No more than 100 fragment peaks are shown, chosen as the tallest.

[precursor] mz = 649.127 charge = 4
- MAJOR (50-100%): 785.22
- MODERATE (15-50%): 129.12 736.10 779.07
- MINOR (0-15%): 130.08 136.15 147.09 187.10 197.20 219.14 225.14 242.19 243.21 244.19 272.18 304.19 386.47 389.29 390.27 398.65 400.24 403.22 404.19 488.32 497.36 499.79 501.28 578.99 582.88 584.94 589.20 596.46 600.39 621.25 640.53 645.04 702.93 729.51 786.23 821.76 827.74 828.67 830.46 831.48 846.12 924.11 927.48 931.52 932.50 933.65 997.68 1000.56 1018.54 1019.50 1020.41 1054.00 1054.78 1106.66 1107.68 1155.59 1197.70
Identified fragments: y2+ (272.18), y4+ (501.28), y5+ (600.39), y7+ (830.46), y8+ (931.52), y9+ (1018.54), y18+++ (702.93), y19+++ (736.10), y20+++ (785.22), y21+++ (827.74), b2+ (242.19), b3+ (389.29), b4+ (488.32), y15-H2O++ (846.12), b6+ or y6+ (729.51), prec-H2O++++ (645.04), y7+ M+1 (831.48), y8+ M+1 (932.50), y9+ M+1 (1019.50)
Call: IKFVIKRPELLTHSTTEVTQPR - very strong, 99%
Mods: none
Molecular formula: C117H197N33O33
Matched intensity: 57%
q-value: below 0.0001
Source protein: General transcription factor II-I (Gtf2i, Q9ESZ8)
Location: 534-555
Organism: Mus musculus
Precursor neutral mass: 2592.479 Da

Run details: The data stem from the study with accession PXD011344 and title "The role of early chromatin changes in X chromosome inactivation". The sample originates from Mus musculus. Sample details: strain: TX1072 female embryonic stem cell line or derived clone; material: embryonic stem cell nuclear extract; extract: anti-FLAG immunoprecipitation, on-bead digest. The digestion used trypsin. The peptide ions were fragmented by HCD; the mass spectrometer was Orbitrap Fusion. MS2 resolution: low (0.5 m/z tolerance).